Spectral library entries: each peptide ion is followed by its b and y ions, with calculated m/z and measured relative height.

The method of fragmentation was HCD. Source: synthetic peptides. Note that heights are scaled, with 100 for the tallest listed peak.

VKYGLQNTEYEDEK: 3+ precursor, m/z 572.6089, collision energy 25
147.113	4	y_1
228.171	33	b_2
276.155	24	y_2
342.148	12	y_5^2
345.203	8	b_6^2
391.182	10	y_3
391.234	4	b_3
402.224	5	b_7^2
448.255	2	b_4
452.748	18	b_8^2
457.193	8	y_7^2
514.214	2	y_8^2
517.269	7	b_9^2
520.225	17	y_4
561.340	5	b_5
578.244	9	y_9^2
634.786	2	y_10^2
683.288	100	y_5
689.398	12	b_6
720.836	4	b_12^2
744.828	37	y_12^2
803.441	15	b_7
808.876	28	y_13^2
812.331	62	y_6
904.489	6	b_8
913.379	30	y_7
1027.422	31	y_8
1033.531	7	b_9
1155.480	2	y_9

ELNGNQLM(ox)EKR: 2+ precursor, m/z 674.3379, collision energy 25
175.119	27	y_1
243.134	15	b_2
303.214	31	y_2
357.177	8	b_3
414.198	4	b_4
432.257	12	y_3
496.253	19	y_8^2
553.275	100	y_9^2
579.292	23	y_4
609.817	27	y_10^2
692.376	19	y_5
820.435	15	y_6
934.477	12	y_7
991.499	27	y_8
1045.462	8	b_9
1105.542	27	y_9

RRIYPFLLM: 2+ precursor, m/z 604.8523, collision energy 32
150.058	16	y_1
263.142	30	y_2
313.210	3	b_2
343.708	7	b_5^2
417.243	39	b_6^2
473.785	100	b_7^2
530.327	95	b_8^2
589.357	9	b_4
620.348	6	y_5
783.411	5	y_6
833.478	13	b_6
946.562	28	b_7
1059.646	5	b_8

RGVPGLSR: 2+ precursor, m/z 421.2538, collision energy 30
175.119	100	y_1
214.130	3	b_2
262.151	5	y_2
265.158	17	y_5^2
313.198	35	b_3
334.198	2	b_7^2
343.203	7	y_7^2
375.235	2	y_3
432.257	7	y_4
467.272	52	b_5
529.309	89	y_5
580.357	58	b_6
628.378	20	y_6
667.389	52	b_7
685.399	81	y_7

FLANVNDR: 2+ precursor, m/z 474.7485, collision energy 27
175.119	6	y_1
261.160	29	b_2
290.146	1	y_2
332.197	4	b_3
401.214	4	y_7^2
404.189	10	y_3
503.257	8	y_4
617.300	23	y_5
688.337	100	y_6
801.421	9	y_7